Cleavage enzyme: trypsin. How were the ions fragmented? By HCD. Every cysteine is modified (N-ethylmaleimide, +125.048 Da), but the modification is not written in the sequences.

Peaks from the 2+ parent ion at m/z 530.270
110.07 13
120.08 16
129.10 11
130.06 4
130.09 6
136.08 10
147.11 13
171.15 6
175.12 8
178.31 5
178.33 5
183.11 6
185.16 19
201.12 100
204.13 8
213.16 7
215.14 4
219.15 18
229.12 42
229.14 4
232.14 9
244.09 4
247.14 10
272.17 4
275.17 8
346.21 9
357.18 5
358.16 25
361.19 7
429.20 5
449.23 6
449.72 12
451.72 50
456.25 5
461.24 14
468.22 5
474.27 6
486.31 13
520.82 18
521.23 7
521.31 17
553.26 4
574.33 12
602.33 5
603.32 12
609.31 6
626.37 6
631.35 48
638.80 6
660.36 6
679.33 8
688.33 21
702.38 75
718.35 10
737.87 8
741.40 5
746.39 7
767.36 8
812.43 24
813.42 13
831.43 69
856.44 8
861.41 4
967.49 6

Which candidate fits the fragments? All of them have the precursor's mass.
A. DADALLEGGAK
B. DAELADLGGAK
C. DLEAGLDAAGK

C. The b and y ion matches total 4 for A, 4 for B and 12 for C.

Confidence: 99%
Interpreted peaks: 129.10 y1-H2O | 130.09 y1-NH3 | 147.11 y1 | 201.12 a2 | 204.13 y2 | 229.12 b2 | 275.17 y3 | 346.21 y4 | 357.18 internal AGLD | 358.16 b3 | 429.20 b4 | 461.24 y5 | 468.22 b5-H2O | 574.33 y6 | 631.35 y7 | 702.38 y8 | 767.36 b8-H2O | 813.42 y9-H2O | 831.43 y9